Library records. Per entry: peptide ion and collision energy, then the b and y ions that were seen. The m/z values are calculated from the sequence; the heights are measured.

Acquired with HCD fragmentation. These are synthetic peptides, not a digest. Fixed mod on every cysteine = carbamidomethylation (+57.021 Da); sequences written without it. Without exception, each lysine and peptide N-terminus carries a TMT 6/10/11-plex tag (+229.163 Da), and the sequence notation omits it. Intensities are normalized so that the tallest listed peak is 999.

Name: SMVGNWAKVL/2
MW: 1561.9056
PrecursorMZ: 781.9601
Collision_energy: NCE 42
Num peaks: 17
231.170 110 y_2
317.202 949 b_1
448.243 999 b_2
547.311 460 b_3
588.428 320 y_3
604.333 290 b_4
659.465 270 y_4
666.879 330 b_8(2+)
716.413 60 b_9(2+)
718.376 699 b_5
845.545 110 y_5
904.455 330 b_6
959.588 30 y_6
975.492 260 b_7
1016.609 160 y_7
1115.677 60 y_8
1246.718 50 y_9

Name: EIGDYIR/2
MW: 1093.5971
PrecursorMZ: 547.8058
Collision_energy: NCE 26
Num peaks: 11
175.119 360 y_1
288.203 10 y_2
359.213 110 b_1
451.266 999 y_3
472.297 50 b_2
529.318 10 b_3
623.315 50 y_5
644.345 999 b_4
736.399 100 y_6
807.409 330 b_5
920.493 230 b_6

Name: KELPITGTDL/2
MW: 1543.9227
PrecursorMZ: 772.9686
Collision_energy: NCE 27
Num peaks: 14
247.129 50 y_2
348.177 30 y_3
405.198 20 y_4
506.246 130 y_5
520.349 330 b_5(2+)
570.873 330 b_6(2+)
587.428 30 b_1
599.384 160 b_7(2+)
649.908 350 b_8(2+)
707.421 999 b_9(2+)
829.555 190 b_3
1039.692 130 b_5
1140.739 30 b_6
1197.761 20 b_7

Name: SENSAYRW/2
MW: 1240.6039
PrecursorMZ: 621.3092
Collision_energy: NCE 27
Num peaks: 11
205.097 105 y_1
317.202 53 b_1
446.245 158 b_2
519.264 999 b_7(2+)
560.288 105 b_3
647.320 158 b_4
682.331 53 y_5
718.357 631 b_5
796.374 263 y_6
881.420 473 b_6
925.416 105 y_7

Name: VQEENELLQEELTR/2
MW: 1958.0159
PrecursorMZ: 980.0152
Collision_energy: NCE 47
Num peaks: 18
175.119 989 y_1
276.167 220 y_2
329.239 999 b_1
389.251 330 y_3
457.297 589 b_2
518.293 200 y_4
586.340 320 b_3
647.336 50 y_5
715.382 320 b_4
775.394 40 y_6
829.425 350 b_5
888.479 30 y_7
958.468 440 b_6
1001.563 60 y_8
1071.552 130 b_7
1130.605 20 y_9
1184.636 30 b_8
1244.648 20 y_10

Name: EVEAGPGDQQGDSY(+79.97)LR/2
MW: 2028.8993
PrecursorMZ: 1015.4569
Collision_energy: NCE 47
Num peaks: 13
175.119 440 y_1
288.203 70 y_2
359.213 999 b_1
458.281 340 b_2
531.233 30 y_3
587.324 490 b_3
618.265 320 y_4
658.361 170 b_4
715.382 160 b_5
733.292 20 y_5
790.313 50 y_6
869.457 20 b_7
984.484 60 b_8

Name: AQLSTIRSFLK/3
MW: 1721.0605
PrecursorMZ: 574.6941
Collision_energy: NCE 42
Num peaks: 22
301.207 480 b_1
376.276 999 y_1
429.266 739 b_2
440.284 60 y_5(2+)
489.360 619 y_2
496.826 70 y_6(2+)
500.311 230 b_7(2+)
542.350 420 b_3
543.827 40 b_8(2+)
547.350 60 y_7(2+)
590.866 120 y_8(2+)
617.361 90 b_9(2+)
629.382 420 b_4
636.428 330 y_3
647.408 110 y_9(2+)
673.903 80 b_10(2+)
711.438 180 y_10(2+)
723.460 629 y_4
730.430 490 b_5
843.514 110 b_6
879.561 20 y_5
1180.725 40 y_8

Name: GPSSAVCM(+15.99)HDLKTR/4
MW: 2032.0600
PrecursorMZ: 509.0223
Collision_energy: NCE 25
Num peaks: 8
435.892 166 y_8(3+)
468.914 166 y_9(3+)
499.801 166 y_6(2+)
558.308 333 b_4
573.319 166 y_7(2+)
629.346 666 b_5
653.334 999 y_8(2+)
702.868 333 y_9(2+)

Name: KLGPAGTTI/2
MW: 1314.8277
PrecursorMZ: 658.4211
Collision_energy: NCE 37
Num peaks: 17
132.102 60 y_1
233.150 290 y_2
334.197 20 y_3
427.797 120 b_4(2+)
463.315 599 b_5(2+)
491.826 729 b_6(2+)
542.350 999 b_7(2+)
559.309 90 y_6
587.428 380 b_1
592.874 569 b_8(2+)
616.330 60 y_7
700.512 160 b_2
729.414 30 y_8
757.534 200 b_3
925.624 100 b_5
982.645 120 b_6
1083.693 50 b_7

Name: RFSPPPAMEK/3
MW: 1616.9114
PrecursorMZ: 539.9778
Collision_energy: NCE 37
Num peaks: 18
193.639 130 b_1(2+)
267.173 20 b_2(2+)
310.690 190 b_3(2+)
359.216 350 b_4(2+)
376.276 619 y_1
386.271 100 b_1
402.728 60 y_5(2+)
407.742 999 b_5(2+)
451.254 120 y_6(2+)
456.269 200 b_6(2+)
491.787 150 b_7(2+)
505.318 509 y_2
620.372 120 b_3
636.359 380 y_3
707.396 300 y_4
804.449 559 y_5
901.501 120 y_6
982.567 50 b_7

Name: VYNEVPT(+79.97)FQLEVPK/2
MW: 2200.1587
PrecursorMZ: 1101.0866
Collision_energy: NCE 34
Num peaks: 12
329.239 140 b_1
376.276 110 y_1
473.328 999 y_2
492.302 70 b_2
572.397 160 y_3
606.345 80 b_3
701.440 90 y_4
735.387 490 b_4
814.524 60 y_5
834.456 689 b_5
942.582 40 y_6
1089.651 50 y_7

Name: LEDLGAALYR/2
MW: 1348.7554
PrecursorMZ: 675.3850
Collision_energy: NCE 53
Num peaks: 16
175.119 999 y_1
297.174 10 y_5(2+)
338.182 150 y_2
343.254 340 b_1
451.266 40 y_3
472.297 200 b_2
522.303 30 y_4
587.324 829 b_3
593.341 20 y_5
650.362 30 y_6
700.408 160 b_4
757.429 529 b_5
763.446 130 y_7
828.466 150 b_6
878.473 10 y_8
899.504 30 b_7

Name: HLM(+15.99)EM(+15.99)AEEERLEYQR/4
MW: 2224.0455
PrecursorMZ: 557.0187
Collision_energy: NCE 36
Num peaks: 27
175.119 170 y_1
184.118 80 b_1(2+)
240.660 210 b_2(2+)
303.178 30 y_2
314.178 360 b_3(2+)
367.229 999 b_1
378.699 290 b_4(2+)
432.738 120 y_6(2+)
452.217 120 b_5(2+)
466.241 160 y_3
480.313 480 b_2
487.735 30 b_6(2+)
497.259 400 y_7(2+)
506.569 20 b_10(3+)
544.264 20 b_11(3+)
552.257 10 b_7(2+)
561.781 250 y_8(2+)
595.283 90 y_4
626.302 320 y_9(2+)
661.820 849 y_10(2+)
708.367 100 y_5
735.338 130 y_11(2+)
756.391 50 b_4
759.350 140 b_10(2+)
799.859 110 y_12(2+)
873.377 10 y_13(2+)
880.413 10 b_12(2+)